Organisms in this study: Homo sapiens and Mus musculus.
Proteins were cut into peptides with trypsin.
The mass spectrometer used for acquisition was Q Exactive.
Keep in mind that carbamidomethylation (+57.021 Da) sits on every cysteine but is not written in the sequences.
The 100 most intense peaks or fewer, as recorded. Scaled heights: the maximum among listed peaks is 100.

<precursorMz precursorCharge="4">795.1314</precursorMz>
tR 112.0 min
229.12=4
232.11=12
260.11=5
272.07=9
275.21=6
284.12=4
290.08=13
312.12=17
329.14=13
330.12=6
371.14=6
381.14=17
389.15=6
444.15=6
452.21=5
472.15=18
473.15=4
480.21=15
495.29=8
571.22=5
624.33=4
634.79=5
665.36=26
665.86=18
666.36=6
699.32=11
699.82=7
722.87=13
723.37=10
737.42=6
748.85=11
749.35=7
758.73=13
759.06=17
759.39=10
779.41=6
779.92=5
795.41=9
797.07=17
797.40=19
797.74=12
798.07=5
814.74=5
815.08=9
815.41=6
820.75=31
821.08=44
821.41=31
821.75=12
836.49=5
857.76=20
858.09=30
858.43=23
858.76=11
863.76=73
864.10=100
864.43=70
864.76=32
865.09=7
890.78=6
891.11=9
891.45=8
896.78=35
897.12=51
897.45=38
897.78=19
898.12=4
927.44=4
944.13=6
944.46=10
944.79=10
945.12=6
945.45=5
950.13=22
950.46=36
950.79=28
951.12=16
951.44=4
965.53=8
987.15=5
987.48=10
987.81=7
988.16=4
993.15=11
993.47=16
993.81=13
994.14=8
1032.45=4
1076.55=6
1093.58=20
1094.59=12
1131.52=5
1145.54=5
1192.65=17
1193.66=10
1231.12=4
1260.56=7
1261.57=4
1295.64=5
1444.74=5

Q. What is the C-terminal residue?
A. K, lysine.

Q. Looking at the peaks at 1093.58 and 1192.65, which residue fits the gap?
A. Spacing 99.07 -> valine (V), residue mass 99.07.

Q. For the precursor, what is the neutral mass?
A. Subtract 1.00728 from the m/z and multiply the result by 4: 3176.496 Da.

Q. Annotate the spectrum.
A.
m/z 229.12: int VE
m/z 232.11: int CV-28
m/z 260.11: int CV
m/z 272.07: int EC-18
m/z 275.21: y2
m/z 290.08: int EC
m/z 312.12: b3-18
m/z 330.12: b3
m/z 371.14: int ECV-18
m/z 389.15: int ECV
m/z 472.15: b4-18
m/z 473.15: b4-18 isotope
m/z 495.29: y4
m/z 571.22: b5-18
m/z 624.33: y5
m/z 665.36: y11^2
m/z 665.86: y11^2 isotope
m/z 666.36: y11^2 2nd isotope
m/z 722.87: y12^2
m/z 723.37: y12^2 isotope
m/z 737.42: y6
m/z 758.73: y20^3
m/z 759.06: y20^3 isotope
m/z 759.39: y20^3 2nd isotope
m/z 779.41: y13^2
m/z 779.92: y13^2 isotope
m/z 797.07: y21^3
m/z 797.40: y21^3 isotope
m/z 797.74: y21^3 2nd isotope
m/z 798.07: y21^3 3rd isotope
m/z 820.75: y22^3
m/z 821.08: y22^3 isotope
m/z 821.41: y22^3 2nd isotope
m/z 821.75: y22^3 3rd isotope
m/z 836.49: y7
m/z 863.76: y23^3
m/z 864.10: y23^3 isotope
m/z 864.43: y23^3 2nd isotope
m/z 864.76: y23^3 3rd isotope
m/z 896.78: y24^3
m/z 897.12: y24^3 isotope
m/z 897.45: y24^3 2nd isotope
m/z 897.78: y24^3 3rd isotope
m/z 950.13: y25^3
m/z 950.46: y25^3 isotope
m/z 950.79: y25^3 2nd isotope
m/z 951.12: y25^3 3rd isotope
m/z 965.53: y8
m/z 993.15: y26^3
m/z 993.47: y26^3 isotope
m/z 993.81: y26^3 2nd isotope
m/z 994.14: y26^3 3rd isotope
m/z 1093.58: y9
m/z 1094.59: y9 isotope
m/z 1192.65: y10
m/z 1193.66: y10 isotope
m/z 1444.74: y12

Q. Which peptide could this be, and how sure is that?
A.
- EAECVEADSGRLSSELN[Deamidated]HVQEVLEGYKK: confident, 99%

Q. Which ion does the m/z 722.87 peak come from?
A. It is y12^2 at m/z 722.87: the last 12 residues (NHVQEVLEGYKK), charge 2+.

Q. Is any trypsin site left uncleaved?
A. Number missed: 2, directly after R11 and K27.

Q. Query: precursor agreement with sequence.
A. Computed m/z 795.1306, giving +1.0 ppm error.